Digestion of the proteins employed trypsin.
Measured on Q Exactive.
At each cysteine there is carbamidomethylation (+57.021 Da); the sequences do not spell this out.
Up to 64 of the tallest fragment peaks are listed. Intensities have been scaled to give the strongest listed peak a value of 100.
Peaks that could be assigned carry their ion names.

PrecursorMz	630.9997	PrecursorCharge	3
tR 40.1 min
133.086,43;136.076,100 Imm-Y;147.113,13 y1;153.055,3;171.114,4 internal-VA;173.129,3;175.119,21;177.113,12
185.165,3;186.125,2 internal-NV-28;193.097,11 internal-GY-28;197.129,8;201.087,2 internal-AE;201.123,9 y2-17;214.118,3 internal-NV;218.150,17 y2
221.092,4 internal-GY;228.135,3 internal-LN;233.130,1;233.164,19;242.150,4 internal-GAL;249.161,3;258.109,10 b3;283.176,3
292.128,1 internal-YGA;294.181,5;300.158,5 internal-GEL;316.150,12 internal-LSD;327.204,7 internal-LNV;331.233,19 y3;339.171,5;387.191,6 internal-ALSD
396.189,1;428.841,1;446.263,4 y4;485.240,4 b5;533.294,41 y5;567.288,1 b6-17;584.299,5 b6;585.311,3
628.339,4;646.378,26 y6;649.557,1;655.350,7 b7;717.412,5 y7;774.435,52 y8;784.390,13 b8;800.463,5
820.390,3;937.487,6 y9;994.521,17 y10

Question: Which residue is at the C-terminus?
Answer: Lysine, K.

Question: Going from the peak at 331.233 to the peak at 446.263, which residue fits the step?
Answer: The residue mass of aspartate (D) is 115.027, which matches the gap of 115.030.

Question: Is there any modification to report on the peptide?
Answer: None to report.

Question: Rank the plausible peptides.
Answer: AGELNVAEIGYGALSDLAK [0.99]